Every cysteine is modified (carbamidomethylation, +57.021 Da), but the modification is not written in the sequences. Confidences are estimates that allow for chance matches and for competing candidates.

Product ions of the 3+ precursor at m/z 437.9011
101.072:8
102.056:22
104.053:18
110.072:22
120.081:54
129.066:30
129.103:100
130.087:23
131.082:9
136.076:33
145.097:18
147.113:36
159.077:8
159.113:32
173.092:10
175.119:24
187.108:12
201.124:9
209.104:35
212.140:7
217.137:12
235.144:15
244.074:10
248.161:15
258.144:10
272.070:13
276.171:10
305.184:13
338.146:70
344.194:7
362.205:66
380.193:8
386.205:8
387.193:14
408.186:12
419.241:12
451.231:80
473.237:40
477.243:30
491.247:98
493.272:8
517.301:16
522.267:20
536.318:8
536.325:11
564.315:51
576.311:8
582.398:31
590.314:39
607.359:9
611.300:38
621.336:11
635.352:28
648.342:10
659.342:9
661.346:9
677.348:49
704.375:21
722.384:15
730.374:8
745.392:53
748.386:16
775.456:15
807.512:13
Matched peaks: 102.056 is E immonium; 110.072 is H immonium; 129.103 is y1-H2O; 130.087 is y1-NH3; 131.082 is int AS-CO; 147.113 is y1; 159.077 is int AS; 159.113 is int SV-CO; 173.092 is y4-NH3++; 187.108 is int SV; 209.104 is b2; 248.161 is y2; 258.144 is int ASV; 305.184 is y3; 338.146 is b3; 344.194 is y4-H2O; 362.205 is y4; 380.193 is int HEL; 451.231 is b4; 473.237 is y5-H2O; 491.247 is y5; 536.318 is a5; 564.315 is b5; 590.314 is y6; 607.359 is a6; 635.352 is b6; 659.342 is y7-H2O; 677.348 is y7; 704.375 is b7-H2O; 722.384 is b7; 730.374 is y8-H2O; 748.386 is y8
Top hit: AHELLASVEGGTK
How sure: firm, 99%
Mods: none; Formula: C56H94N16O20; Precursor error: -1.2 ppm; Share of listed intensity explained: 63%; Order not fixed by the main ion series: A1-H2

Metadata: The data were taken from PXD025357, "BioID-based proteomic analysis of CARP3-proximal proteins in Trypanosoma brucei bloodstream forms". The sample comes from Trypanosoma brucei. Recorded for this sample: material: cells; time: bloodstream form. Proteolysis was carried out with trypsin. The spectra were recorded on Q Exactive. Fragment peaks have been charge-reduced to 1+ wherever their charge could be determined.